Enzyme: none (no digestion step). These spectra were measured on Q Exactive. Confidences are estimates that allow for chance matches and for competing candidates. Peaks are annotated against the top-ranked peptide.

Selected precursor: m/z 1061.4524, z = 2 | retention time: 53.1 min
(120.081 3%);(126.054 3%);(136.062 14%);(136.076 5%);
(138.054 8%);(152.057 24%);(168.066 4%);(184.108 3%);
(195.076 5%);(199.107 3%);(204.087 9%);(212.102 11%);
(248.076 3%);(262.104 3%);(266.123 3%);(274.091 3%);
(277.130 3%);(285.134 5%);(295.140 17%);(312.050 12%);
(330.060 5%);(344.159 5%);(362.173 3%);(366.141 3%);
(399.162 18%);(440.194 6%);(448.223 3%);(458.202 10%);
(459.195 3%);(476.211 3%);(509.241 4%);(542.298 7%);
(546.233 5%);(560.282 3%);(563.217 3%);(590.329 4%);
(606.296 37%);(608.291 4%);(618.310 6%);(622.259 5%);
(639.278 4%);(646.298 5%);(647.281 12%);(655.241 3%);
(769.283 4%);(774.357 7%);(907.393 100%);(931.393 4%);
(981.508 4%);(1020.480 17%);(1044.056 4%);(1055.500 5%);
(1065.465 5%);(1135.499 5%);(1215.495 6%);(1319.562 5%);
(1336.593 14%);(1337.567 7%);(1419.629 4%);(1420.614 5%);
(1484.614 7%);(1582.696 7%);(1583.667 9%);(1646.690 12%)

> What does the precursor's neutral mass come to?
2120.890 Da. Working: subtract the proton mass 1.00728 from the m/z, then multiply by 2.

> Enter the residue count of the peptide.
17 amino acid residues.

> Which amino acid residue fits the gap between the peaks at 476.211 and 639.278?
The residue matching the gap of 163.067 is tyrosine (Y), residue mass 163.063.

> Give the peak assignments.
  262.10 y2
  399.16 y3
  546.23 y4
  647.28 y5
  907.39 y7
  1020.48 y8
  1135.50 y9
  1336.59 y11
  1646.69 y13
  212.10 b2
  476.21 b4
  639.28 b5
  1215.50 b10
  1319.56 y11-NH3
  195.08 b2-NH3
  295.14 b3-H2O
  458.20 b4-H2O
  459.20 b4-NH3
  622.26 b5-NH3
  769.28 b6-NH3
  184.11 a2
  448.22 a4
  199.11 int(PT)
  266.12 int(HQ)
  285.13 int(FH)
  344.16 int(PTY-H2O)
  362.17 int(PTY)
  509.24 int(PYTF)
  646.30 int(PYTFH)
  774.36 int(PYTFHQ)
  120.08 imm(F)
  136.08 imm(Y)

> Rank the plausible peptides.
NPTYYM(ox)SNDIPYTFHQD (confidence 99%)

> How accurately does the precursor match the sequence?
The calculated m/z equals 1061.4466; accordingly, the error equals +5.5 ppm.

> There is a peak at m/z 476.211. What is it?
m/z 476.211 is identified as b4, representing the first 4 residues (NPTY), charge 1+.

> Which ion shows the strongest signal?
Identity of m/z 907.393: y7 - the last 7 residues (PYTFHQD), charge 1+.